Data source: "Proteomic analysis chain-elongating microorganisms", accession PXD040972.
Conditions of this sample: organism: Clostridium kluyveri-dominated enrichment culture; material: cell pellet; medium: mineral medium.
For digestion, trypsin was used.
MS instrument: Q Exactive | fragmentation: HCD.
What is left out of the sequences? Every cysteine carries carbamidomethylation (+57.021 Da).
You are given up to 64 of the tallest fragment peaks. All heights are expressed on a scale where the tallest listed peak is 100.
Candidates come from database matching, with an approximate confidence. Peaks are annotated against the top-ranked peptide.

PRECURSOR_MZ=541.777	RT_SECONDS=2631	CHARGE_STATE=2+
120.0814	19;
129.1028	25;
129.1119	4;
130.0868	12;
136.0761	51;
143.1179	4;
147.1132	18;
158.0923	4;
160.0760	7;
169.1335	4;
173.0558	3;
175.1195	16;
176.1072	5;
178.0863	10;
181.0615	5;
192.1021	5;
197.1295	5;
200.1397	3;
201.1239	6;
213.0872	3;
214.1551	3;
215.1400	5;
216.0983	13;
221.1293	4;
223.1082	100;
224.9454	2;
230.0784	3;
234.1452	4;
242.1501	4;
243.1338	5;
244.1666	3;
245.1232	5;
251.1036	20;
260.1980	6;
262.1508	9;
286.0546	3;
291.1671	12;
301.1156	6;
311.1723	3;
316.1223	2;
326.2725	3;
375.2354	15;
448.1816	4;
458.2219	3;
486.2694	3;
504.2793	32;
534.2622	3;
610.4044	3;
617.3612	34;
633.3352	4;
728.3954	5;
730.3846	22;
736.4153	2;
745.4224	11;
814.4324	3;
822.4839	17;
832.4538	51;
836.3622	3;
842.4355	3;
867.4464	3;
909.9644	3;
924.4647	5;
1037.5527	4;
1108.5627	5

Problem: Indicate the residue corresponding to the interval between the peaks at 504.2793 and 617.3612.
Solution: A gap of 113.0819 fits leucine or isoleucine (L/I), residue mass 113.0841.

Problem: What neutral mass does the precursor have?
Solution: Subtract 1.00728 from the m/z and multiply the result by 2: 1081.539 Da.

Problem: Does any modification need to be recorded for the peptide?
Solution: Nope.

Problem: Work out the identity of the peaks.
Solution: 175.1195: y1; 262.1508: y2; 375.2354: y3; 504.2793: y4; 617.3612: y5; 745.4224: y6; 832.4538: y7; 251.1036: b2; 158.0923: y1-17; 245.1232: y2-17; 486.2694: y4-18; 728.3954: y6-17; 448.1816: b4-18; 223.1082: a2; 201.1239: internal IS; 214.1551: internal QI-28; 215.1400: internal IE-28; 216.0983: internal SQ; 242.1501: internal QI; 243.1338: internal IE; 458.2219: internal SQIE; 136.0761: imm Y

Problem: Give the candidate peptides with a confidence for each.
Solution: SYSQIEISR [confident, 99%]

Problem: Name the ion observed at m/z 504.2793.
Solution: The ion observed at m/z 504.2793 is y4. It represents the last 4 residues (EISR), charge 1+.

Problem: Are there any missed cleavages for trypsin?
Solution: Count: 0.